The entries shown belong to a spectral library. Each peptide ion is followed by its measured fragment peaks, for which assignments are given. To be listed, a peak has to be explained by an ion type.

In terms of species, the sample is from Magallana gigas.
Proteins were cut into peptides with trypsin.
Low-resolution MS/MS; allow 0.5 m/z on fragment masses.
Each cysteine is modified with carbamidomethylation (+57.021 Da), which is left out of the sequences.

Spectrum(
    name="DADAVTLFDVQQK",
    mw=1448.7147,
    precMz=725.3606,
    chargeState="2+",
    peaks={
    373.17: (14, "b4"),
    403.32: (16, "y3"),
    472.22: (33, "b5"),
    502.30: (13, "y4"),
    617.38: (45, "y5"),
    686.24: (31, "b7"),
    687.23: (17, "b7 iso1"),
    716.56: (90, "precursor-18^2"),
    764.39: (100, "y6"),
    765.41: (40, "y6 iso1"),
    833.40: (35, "b8"),
    877.49: (33, "y7"),
    878.48: (16, "y7 iso1"),
    978.50: (97, "y8"),
    979.50: (67, "y8 iso1"),
    1047.40: (52, "b10"),
    1048.45: (17, "b10 iso1"),
    1077.62: (15, "y9"),
    1303.57: (14, "b12")
}
)
How sure: 90%

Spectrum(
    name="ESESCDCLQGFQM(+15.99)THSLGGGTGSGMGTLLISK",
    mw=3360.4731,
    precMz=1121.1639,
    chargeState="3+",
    peaks={
    919.54: (34, "y9"),
    961.18: (76, "y20^2"),
    981.41: (22, "b8"),
    1006.55: (66, "y10"),
    1025.17: (90, "y21^2"),
    1063.54: (37, "y11"),
    1064.55: (29, "y11 iso1"),
    1081.38: (19, "a9"),
    1098.80: (85, "y22^2"),
    1109.42: (95, "b9"),
    1148.40: (30, "b10-18"),
    1164.61: (24, "y12"),
    1191.06: (48, "y24^2"),
    1221.77: (23, "y13 or b23^2"),
    1247.64: (29, "y25^2"),
    1278.69: (43, "y14"),
    1327.94: (73, "y26^2"),
    1335.71: (100, "y15"),
    1336.73: (41, "y15 iso1"),
    1385.36: (76, "y27^2"),
    1465.39: (49, "y28^2"),
    1508.52: (26, "b29^2 or y29^2")
}
)
How sure: 99%

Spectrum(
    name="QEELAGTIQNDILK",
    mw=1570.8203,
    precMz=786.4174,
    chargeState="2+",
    peaks={
    370.19: (4, "b3-17"),
    387.22: (3, "b3"),
    482.22: (3, "b4-18"),
    483.22: (7, "b4-17"),
    488.18: (2, "y4"),
    553.27: (2, "b5-18"),
    554.21: (5, "b5-17"),
    571.35: (5, "b5"),
    602.36: (6, "y5"),
    711.40: (4, "b7-18"),
    730.42: (14, "y6"),
    731.42: (2, "y6 iso1"),
    777.54: (100, "precursor-18^2"),
    824.41: (3, "b8-18"),
    842.39: (3, "b8"),
    843.45: (12, "y7"),
    844.50: (3, "y7 iso1"),
    944.47: (7, "y8"),
    945.52: (4, "y8 iso1"),
    983.49: (4, "y9-18"),
    1001.47: (36, "y9"),
    1002.49: (13, "y9 iso1"),
    1072.51: (18, "y10"),
    1073.53: (9, "y10 iso1"),
    1185.70: (4, "y11"),
    1314.71: (3, "y12"),
    1315.73: (3, "y12 iso1")
}
)
How sure: 99%